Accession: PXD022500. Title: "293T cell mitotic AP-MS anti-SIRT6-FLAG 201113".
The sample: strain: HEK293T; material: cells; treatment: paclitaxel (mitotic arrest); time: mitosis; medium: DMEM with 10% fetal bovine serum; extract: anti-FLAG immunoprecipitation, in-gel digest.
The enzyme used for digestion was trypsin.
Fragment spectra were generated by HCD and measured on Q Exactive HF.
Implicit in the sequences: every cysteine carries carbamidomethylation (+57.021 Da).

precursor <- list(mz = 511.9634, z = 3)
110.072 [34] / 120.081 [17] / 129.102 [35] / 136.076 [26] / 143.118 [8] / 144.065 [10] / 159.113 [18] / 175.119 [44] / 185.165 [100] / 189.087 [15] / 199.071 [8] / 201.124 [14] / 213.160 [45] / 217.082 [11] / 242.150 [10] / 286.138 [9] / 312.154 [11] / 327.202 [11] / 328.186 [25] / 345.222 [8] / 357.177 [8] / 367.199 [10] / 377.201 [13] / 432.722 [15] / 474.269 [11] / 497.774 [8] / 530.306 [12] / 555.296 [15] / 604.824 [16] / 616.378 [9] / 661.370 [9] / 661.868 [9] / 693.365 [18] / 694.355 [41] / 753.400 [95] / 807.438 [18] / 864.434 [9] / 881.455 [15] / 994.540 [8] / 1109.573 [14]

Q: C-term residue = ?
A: It is arginine (R).

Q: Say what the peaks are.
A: 110.072 = immonium H; 175.119 = y1; 185.165 = a2; 213.160 = b2; 242.150 = internal-LQ; 327.202 = internal-PTK; 328.186 = internal-IVN[+0.9840]; 357.177 = internal-N[+0.9840]LQ; 377.201 = y6 2+; 432.722 = y7-NH3 2+; 474.269 = y12 3+; 497.774 = y8 2+; 555.296 = y4; 604.824 = y10 2+; 661.370 = y11 2+; 661.868 = y11 2+ isotope; 753.400 = y6; 864.434 = y7-NH3; 881.455 = y7; 994.540 = y8; 1109.573 = y9

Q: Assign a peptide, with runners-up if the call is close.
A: LVIVN[+0.9840]LQPTKHDR
P(correct): 0.99